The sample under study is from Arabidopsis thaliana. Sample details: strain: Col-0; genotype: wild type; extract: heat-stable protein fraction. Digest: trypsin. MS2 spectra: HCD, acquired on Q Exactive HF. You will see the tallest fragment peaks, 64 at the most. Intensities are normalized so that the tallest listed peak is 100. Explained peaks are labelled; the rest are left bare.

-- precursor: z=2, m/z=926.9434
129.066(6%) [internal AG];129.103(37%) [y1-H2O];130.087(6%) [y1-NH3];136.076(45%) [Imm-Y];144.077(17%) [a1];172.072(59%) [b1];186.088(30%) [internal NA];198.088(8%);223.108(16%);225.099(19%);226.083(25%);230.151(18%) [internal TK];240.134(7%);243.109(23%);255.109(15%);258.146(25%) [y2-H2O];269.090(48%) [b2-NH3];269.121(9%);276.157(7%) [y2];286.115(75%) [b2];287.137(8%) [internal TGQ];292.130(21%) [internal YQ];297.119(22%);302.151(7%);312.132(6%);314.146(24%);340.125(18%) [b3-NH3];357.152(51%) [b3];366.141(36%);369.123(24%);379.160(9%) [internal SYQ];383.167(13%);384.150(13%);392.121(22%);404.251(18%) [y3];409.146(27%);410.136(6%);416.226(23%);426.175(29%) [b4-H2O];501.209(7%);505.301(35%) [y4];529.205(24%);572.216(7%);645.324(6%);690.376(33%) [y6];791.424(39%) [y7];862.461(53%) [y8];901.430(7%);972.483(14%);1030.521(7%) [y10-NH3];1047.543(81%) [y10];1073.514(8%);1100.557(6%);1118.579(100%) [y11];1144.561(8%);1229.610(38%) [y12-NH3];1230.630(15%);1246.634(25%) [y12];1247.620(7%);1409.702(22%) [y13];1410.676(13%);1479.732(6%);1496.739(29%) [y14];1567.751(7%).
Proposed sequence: (+43.01)-QNASYQAGQATGQTKEK
ID confidence: highly likely
Molecular formula: C75H121N25O30 | Calculated monoisotopic mass: 1851.8711 Da | Share of listed intensity explained: 67% | Protein: AT3g02480/F16B3_11 (ABR, Q9M892) | Protein positions: 5-21 | Taxon: Arabidopsis thaliana | Neutral mass: 1851.872 Da